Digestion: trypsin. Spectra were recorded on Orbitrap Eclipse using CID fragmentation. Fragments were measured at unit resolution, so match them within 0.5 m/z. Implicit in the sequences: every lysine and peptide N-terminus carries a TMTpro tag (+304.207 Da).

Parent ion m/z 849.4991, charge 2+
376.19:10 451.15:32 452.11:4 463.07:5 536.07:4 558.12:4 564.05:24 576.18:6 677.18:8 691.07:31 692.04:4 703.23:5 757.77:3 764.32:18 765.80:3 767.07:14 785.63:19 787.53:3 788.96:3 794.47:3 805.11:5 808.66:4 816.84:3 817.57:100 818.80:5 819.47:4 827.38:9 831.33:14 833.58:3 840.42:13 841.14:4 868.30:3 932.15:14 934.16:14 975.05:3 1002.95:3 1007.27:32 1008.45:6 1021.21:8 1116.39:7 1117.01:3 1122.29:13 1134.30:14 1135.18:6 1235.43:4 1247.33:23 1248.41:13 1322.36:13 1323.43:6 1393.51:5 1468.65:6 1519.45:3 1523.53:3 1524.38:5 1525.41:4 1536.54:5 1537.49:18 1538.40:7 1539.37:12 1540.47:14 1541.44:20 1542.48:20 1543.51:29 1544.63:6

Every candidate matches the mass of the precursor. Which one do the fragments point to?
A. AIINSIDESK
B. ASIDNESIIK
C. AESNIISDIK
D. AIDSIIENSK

B
In terms of matched b and y ions, the counts are 4 for A, 17 for B, 8 for C and 6 for D.

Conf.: high
Marked peaks:
376.19: b1
451.15: y1
452.11: y1+i
463.07: b2
558.12: b3-H2O
564.05: y2
576.18: b3
677.18: y3
691.07: b4
692.04: b4+i
764.32: y4
805.11: b5
840.42: precursor-H2O²⁺
934.16: b6
1007.27: y6
1008.45: y6+i
1021.21: b7
1116.39: b8-H2O
1122.29: y7
1134.30: b8
1135.18: b8+i
1235.43: y8
1247.33: b9
1248.41: b9+i
1322.36: y9
1323.43: y9+i